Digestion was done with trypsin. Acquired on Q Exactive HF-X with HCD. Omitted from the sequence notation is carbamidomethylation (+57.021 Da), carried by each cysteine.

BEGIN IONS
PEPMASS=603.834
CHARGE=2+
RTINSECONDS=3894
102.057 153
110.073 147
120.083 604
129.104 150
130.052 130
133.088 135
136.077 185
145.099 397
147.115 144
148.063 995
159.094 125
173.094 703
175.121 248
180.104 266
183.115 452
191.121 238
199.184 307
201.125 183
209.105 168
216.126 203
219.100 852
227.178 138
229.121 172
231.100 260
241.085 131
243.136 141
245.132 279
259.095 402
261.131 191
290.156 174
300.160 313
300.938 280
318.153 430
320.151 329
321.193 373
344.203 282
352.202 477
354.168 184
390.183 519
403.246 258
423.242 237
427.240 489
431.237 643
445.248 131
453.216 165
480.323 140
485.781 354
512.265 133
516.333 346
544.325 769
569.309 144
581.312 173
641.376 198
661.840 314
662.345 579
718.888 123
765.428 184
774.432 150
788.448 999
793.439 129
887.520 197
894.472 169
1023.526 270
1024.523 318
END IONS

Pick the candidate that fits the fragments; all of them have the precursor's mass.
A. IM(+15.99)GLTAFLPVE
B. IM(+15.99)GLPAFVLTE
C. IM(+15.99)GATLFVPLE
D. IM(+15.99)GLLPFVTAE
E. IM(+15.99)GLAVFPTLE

IM(+15.99)GLLPFVTAE, labeled D.

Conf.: 0.99
Assigned peaks: 148.063: y1 | 219.100: y2 | 320.151: y3 | 261.131: b2 | 318.153: b3 | 431.237: b4 | 544.325: b5 | 641.376: b6 | 788.448: b7 | 887.520: b8 | 130.052: y1-H2O | 480.323: b5-CH4SO | 290.156: a3 | 403.246: a4 | 516.333: a5 | 344.203: int. PFV | 445.248: int. PFVT | 102.057: imm. E | 120.083: imm. F